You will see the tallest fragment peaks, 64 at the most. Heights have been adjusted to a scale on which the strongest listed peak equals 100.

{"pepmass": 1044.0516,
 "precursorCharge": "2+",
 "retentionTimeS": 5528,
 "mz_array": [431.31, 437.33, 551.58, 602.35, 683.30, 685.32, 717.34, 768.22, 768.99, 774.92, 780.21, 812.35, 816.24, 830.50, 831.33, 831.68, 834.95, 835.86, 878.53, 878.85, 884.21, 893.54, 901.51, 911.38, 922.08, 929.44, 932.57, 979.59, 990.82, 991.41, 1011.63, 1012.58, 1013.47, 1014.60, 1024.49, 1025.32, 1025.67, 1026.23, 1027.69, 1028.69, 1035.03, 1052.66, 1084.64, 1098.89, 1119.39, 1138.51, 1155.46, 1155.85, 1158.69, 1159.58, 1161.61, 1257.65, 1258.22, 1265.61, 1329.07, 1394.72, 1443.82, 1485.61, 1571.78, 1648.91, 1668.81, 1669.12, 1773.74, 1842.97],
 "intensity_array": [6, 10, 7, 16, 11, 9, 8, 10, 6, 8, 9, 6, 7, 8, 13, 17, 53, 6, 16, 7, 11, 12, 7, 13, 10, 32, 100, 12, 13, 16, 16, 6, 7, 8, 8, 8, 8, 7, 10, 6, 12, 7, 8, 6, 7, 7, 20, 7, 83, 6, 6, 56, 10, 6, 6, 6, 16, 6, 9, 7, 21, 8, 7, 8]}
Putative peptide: MISSPQGEVIITNDGATILK (very strong, 99%)
PTMs: none
Formula: C90H155N23O31S
Calculated mass: 2086.0980 Da
Precursor mass error: -4.5 ppm
Matched intensity: 65%
Bond coverage: 11 of 19
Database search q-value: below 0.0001
Residues the ladder does not order: M1-I2, G7-E8, G15-K20
Fragment assignments:
- 932.57: y9+
- 1158.69: y11+
- 1257.65: y12+
- 834.95: y16++
- 929.44: b9+
- 1668.81: y16+
- 1155.46: b11+
- 831.68: y8+
- 1443.82: y14+
- 878.53: y17++
- 602.35: y6+
- 911.38: b9-H2O+
- 1035.03: prec-H2O++
- 683.30: b7-H2O+
- 1027.69: y10-H2O+
- 922.08: y18++
- 1571.78: y15+
- 1014.60: a10+
- 717.34: y7+
- 1024.49: b10-H2O+
- 830.50: b8+
- 1842.97: y18+
- 1138.51: b11-NH3+
- 901.51: a9+
- 1485.61: b14+
- 1159.58: y11+ iso1
- 812.35: b8-H2O+

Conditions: The sample under study is from Prymnesium parvum. Sample conditions: strain: 12B1; material: lyophilized cell pellet; extract: tryptic peptides (urea/SDS lysate). Enzyme used for proteolysis: trypsin. The fragmentation method was CID, and the measurements were made on Orbitrap Fusion. The fragment scans are low resolution (about ±0.5 m/z).